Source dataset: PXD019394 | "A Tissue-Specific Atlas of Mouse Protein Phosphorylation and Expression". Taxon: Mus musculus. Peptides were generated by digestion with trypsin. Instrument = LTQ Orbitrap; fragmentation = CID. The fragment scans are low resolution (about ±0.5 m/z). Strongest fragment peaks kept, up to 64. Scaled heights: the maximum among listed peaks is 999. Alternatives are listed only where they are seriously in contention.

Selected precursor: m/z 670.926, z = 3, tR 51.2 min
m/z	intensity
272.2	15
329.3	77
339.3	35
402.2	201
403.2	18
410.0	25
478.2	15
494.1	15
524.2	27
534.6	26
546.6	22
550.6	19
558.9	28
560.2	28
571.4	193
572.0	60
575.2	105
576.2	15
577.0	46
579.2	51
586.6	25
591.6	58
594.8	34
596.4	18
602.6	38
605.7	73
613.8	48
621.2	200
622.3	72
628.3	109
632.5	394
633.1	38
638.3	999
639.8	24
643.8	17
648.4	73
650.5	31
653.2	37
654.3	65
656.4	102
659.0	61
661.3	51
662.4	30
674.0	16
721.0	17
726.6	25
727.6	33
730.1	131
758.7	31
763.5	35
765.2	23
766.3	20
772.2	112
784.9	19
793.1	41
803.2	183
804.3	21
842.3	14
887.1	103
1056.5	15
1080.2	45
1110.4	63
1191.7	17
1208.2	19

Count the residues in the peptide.
17 residues.

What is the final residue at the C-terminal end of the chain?
R (arginine).

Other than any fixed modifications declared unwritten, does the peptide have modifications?
Yes, it is modified: phosphorylation on S1 and phosphorylation on S3.

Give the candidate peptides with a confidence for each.
S[Phospho]AS[Phospho]FFAVHSNPMDMPGR, 99%

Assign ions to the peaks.
329.3 → y3
575.2 → y5
803.2 → y7
402.2 → y7(2+)
571.4 → y10(2+)
621.2 → y11(2+)
656.4 → y12(2+)
730.1 → y13(2+)
887.1 → y15(2+)
653.2 → b11(2+)
772.2 → b7-H3PO4
1110.4 → b10-H3PO4
638.3 → precursor-H3PO4(3+)
576.2 → y5 13C
804.3 → y7 13C

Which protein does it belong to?
Folliculin-interacting protein 1 (Fnip1, Q68FD7), residues 230 to 246.